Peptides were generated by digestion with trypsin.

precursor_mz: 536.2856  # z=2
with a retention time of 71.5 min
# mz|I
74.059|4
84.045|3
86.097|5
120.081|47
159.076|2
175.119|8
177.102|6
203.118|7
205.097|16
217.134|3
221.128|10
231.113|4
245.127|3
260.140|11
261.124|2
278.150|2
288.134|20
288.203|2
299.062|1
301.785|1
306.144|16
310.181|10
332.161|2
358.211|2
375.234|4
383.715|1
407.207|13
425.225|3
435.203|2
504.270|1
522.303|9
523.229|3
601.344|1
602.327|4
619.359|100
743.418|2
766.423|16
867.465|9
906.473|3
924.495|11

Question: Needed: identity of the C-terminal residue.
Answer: Arginine [R].

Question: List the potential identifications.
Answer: FGTFPFSLR
P(correct): 0.99

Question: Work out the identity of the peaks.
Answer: y5 619.36, Imm-F 120.08, b3-H2O 288.13, y6 766.42, b3 306.14, b2 205.10, y8 924.50, y5++ 310.18, y4 522.30, y7 867.47, y1 175.12, a2 177.10, Imm-L/I 86.10, Imm-T 74.06, y3 375.23, y5-NH3 602.33, FP-CO internal 217.13, FP internal 245.13, GT internal 159.08, a3 278.15, PFS internal 332.16, y2 288.20, y3-NH3 358.21, b4-H2O 435.20, y6++ 383.72, y5-H2O 601.34

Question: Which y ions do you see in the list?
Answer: y1, y2, y3, y4, y5, y6, y7 and y8.

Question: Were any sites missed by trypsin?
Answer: No missed sites.